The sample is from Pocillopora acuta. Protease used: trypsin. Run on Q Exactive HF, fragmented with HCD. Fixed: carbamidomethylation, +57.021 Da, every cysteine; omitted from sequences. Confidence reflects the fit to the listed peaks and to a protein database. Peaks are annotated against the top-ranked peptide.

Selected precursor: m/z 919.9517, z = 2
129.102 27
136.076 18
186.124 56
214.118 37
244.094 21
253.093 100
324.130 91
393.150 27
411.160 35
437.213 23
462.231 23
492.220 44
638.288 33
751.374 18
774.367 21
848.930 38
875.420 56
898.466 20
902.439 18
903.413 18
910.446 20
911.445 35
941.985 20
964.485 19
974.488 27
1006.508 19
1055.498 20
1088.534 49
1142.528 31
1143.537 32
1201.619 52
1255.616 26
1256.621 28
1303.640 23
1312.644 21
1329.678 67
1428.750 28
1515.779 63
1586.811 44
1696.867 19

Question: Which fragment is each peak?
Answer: internal NV-CO 186.124; internal NV 214.118; b2 253.093; b3 324.130; b4-H2O 393.150; b4 411.160; y4 462.231; b5-H2O 492.220; b6 638.288; b7 751.374; y8 875.420; p-NH3++ 911.445; b9 964.485; y9 974.488; y10 1088.534; y11 1201.619; y12-NH3 1312.644; y12 1329.678; y13 1428.750; y14 1515.779; y15 1586.811

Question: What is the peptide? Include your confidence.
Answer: DHASVQLNVGQIDETGR
Estimated probability: 99%
Other candidates: none close

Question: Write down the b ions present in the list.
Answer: b2, b3, b4, b6, b7 and b9.

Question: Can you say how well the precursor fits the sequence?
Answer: Theory gives m/z 919.9532; the error is then -1.6 ppm.

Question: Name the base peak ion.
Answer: The peak at m/z 253.093 comes from b2, that is, the first 2 residues (DH), charge 1+.